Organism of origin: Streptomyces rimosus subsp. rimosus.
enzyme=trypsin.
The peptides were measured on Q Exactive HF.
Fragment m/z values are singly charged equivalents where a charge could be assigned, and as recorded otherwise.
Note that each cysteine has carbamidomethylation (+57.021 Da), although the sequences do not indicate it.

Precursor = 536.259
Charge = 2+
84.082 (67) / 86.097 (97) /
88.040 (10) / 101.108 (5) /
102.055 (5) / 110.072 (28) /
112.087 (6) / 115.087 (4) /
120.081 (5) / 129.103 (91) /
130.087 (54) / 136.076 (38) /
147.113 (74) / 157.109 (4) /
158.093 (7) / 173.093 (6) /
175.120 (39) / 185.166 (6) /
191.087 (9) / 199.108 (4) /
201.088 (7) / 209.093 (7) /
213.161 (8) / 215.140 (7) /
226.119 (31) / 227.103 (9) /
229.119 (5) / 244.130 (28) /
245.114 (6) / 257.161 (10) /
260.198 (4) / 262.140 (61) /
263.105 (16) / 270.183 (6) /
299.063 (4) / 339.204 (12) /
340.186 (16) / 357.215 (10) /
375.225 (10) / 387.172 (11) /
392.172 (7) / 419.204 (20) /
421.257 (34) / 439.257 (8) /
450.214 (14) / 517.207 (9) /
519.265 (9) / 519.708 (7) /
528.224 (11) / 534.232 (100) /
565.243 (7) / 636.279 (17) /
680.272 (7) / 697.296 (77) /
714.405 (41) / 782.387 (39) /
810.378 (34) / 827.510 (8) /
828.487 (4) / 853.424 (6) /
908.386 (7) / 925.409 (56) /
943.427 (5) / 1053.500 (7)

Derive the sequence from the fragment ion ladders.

From precursor m/z 536.259 and charge 2+, the neutral mass comes to 1070.503 Da.

y series, C-terminal residue first, counted from water plus a proton (19.018):
y1 147.113: +128.095 = K
y2 262.140: +115.027 = D
y3 375.225: +113.085 = L/I
End of the y ladder to MH+: 696.29 = an unassigned stretch

Take a proton (1.007) as the start and read the b series from the N-terminus:
b ion 419.204: +418.197 = an unassigned stretch
b ion 534.232: +115.028 = D
b ion 697.296: +163.064 = Y
b ion 810.378: +113.082 = L/I
b ion 925.409: +115.031 = D
Whole peptide (MH+, less water) minus the last b ion: 128.09 = K

The steps fix [418.197 Da]DYLDK, where a mass stands for residues that they leave open. L stands for leucine or isoleucine, which have the same mass.

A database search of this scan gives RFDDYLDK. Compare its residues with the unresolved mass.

RFD accounts for the 418.197 gap (calc. 418.196).
Its calculated mass is 1070.503 Da, and the precursor gives 1070.503.

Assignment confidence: high
Ion assignments: b4 534.232, imm. L/I 86.097, y1-H2O 129.103, b5 697.296, y1 147.113, imm. K-NH3 84.082, y2 262.140, b7 925.409, y1-NH3 130.087, a6 782.387, imm. Y 136.076, b6 810.378, y2-H2O 244.130, b3 419.204, FD internal 263.105, imm. D 88.040, y3 375.225, y3-H2O 357.215, b4-NH3 517.207, b5-NH3 680.272, b7-NH3 908.386, y2-NH3 245.114, imm. R-NH3 112.087, imm. F 120.081, imm. K 101.108, LD internal 229.119